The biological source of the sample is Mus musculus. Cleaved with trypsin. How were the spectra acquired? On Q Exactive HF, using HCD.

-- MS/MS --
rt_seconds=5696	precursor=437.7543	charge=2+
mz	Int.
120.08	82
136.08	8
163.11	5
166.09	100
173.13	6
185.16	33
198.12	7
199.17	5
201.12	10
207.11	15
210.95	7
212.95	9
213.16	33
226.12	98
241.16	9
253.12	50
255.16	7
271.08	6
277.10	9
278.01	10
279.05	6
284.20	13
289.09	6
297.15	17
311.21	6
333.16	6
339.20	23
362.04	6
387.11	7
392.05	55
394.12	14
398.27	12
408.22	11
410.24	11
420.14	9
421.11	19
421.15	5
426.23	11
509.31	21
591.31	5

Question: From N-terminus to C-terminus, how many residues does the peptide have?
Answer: It has 8 residues.

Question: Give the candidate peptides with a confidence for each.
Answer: VLAPQISF
ID confidence: secure, 98%
Could also be: none found

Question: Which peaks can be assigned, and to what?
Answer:
m/z 120.08: immonium F
m/z 166.09: y(1)
m/z 173.13: internal-IS-CO
m/z 185.16: a(2)
m/z 198.12: internal-PQ-CO
m/z 201.12: internal-IS
m/z 213.16: b(2)
m/z 226.12: internal-PQ
m/z 253.12: y(2)
m/z 284.20: b(3)
m/z 297.15: internal-APQ
m/z 339.20: internal-PQI
m/z 410.24: internal-LAPQ
m/z 426.23: internal-PQIS
m/z 509.31: b(5)
m/z 591.31: y(5)